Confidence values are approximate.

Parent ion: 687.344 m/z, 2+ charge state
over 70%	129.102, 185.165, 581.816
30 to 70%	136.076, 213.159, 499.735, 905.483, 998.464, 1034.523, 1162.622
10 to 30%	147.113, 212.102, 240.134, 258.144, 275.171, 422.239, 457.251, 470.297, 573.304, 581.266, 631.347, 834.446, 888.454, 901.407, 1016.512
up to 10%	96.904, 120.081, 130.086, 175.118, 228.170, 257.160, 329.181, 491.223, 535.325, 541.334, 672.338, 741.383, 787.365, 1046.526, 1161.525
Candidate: VLYPNDNTPQGR
Reliability: 99%
Formula: C59H92N18O20; Calculated monoisotopic mass: 1372.6735 Da; Intensity explained: 38%; Bonds covered: 7 of 11; Residues whose order the peaks leave open: V1-L2, N7-T8, P9-G11
Assigned peaks:
175.118  y1
457.251  y4
672.338  y6
787.365  y7
901.407  y8
998.464  y9
499.735  y9^2
1161.525  y10
581.266  y10^2
213.159  b2
491.223  y9-NH3^2
185.165  a2
136.076  immonium Y
Likely interfering peptide: IVKEAGNQLFQK, 2+, precursor 687.89. Ions: y1 147.113, y2 275.171, y3 422.239, b4 470.297, y4 535.325, b5 541.334, y7 834.446, y8 905.483, y9 1034.523, y10 1162.622

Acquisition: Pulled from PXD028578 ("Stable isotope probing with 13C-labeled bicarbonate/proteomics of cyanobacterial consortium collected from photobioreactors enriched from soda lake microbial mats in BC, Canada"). Taxonomy: Phormidium sp. OSCR. Sample conditions: material: cell pellet; treatment: 13C-bicarbonate (2% 13C); setting: stirred photobioreactor, 16:8 h light:dark. The protease used was trypsin. The instrument in this experiment was Q Exactive; ions were fragmented by HCD.